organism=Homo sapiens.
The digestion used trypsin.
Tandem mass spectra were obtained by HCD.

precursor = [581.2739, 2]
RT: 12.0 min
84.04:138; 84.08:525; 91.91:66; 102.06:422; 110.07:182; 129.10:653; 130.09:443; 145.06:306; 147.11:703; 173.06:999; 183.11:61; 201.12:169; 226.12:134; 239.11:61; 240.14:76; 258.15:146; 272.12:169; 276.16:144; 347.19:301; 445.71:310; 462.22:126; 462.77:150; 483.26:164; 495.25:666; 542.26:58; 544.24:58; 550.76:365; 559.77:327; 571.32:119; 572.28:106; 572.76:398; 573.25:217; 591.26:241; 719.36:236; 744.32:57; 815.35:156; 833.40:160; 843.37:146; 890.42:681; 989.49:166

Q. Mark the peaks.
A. y1+ at 147.11; y2+ at 276.16; y3+ at 347.19; y4+ at 462.22; y5+ at 591.26; y6+ at 719.36; y7+ at 833.40; y8+ at 890.42; y8++ at 445.71; y9+ at 989.49; y9++ at 495.25; b1+ at 173.06; b2+ at 272.12; b7+ at 815.35; y1-H2O+ at 129.10; y1-NH3+ at 130.09; y2-H2O+ at 258.15; y5-H2O+ at 573.25; a1+ at 145.06; precursor-NH3++ at 572.76; imm(E-H2O) at 84.04; imm(K-NH3) at 84.08; imm(E) at 102.06

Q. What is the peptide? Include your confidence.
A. [+43.0058]-EVGNKEDAEK
Conf.: very high
Runners-up: -

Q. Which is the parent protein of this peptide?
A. BRCA1-A complex subunit RAP80 (UIMC1, Q96RL1), residues 481 to 490.